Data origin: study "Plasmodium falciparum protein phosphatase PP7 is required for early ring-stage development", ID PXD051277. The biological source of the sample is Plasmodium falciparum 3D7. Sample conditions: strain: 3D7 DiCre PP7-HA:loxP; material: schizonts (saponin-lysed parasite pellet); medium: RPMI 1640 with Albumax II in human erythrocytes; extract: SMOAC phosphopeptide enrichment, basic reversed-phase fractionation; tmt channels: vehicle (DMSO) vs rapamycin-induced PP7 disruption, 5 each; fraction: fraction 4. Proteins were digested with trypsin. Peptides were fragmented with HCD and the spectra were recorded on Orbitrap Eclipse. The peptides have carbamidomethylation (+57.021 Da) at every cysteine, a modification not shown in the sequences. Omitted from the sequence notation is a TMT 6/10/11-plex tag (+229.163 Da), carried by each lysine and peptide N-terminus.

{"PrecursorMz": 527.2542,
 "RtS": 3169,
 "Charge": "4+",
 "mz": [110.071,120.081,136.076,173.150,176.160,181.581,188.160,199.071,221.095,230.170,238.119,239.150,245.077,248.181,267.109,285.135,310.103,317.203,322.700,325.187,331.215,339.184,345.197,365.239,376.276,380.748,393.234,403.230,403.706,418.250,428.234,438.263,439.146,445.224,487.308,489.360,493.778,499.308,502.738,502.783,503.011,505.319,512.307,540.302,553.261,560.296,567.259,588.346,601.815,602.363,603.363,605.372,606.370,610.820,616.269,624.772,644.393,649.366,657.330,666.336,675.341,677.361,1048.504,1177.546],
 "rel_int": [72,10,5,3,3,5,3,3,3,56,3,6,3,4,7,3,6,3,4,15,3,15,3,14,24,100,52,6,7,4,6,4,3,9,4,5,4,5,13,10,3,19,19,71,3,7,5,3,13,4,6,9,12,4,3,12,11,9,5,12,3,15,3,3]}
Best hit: YFHET[Phospho]DEDVREK, 99%
PTMs: phosphorylation on T5
Chemical formula: C84[13C]8H139N20[15N]2O32P
Precursor error: +0.2 ppm
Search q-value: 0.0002
Taxon: Plasmodium falciparum
Ion assignments: y(4)²⁺ at 380.75; imm. H at 110.07; b(2) at 540.30; tag ion at 230.17; b(1) at 393.23; y(1) at 376.28; a(2) at 512.31; y(2) at 505.32; b(3) at 677.36; b(3)²⁺ at 339.18; a(1) at 365.24; y(8)-H3PO4²⁺ at 601.82; b(6)-H3PO4²⁺ at 502.74; y(9)-H3PO4²⁺ at 666.34; b(8)-H3PO4²⁺ at 624.77; y(3)-NH3 at 644.39; imm. F at 120.08; y(6)²⁺ at 502.78; a(3) at 649.37; b(5)-H3PO4²⁺ at 445.22; b(4)²⁺ at 403.71; y(7)²⁺ at 560.30; HE internal at 267.11; imm. Y at 136.08; b(7)-H3PO4²⁺ at 567.26; y(5)²⁺ at 438.26; y(2)-H2O at 487.31; y(6)-H2O²⁺ at 493.78; y(3)-NH3²⁺ at 322.70; y(3)²⁺ at 331.22; DE internal at 245.08; FH internal at 285.14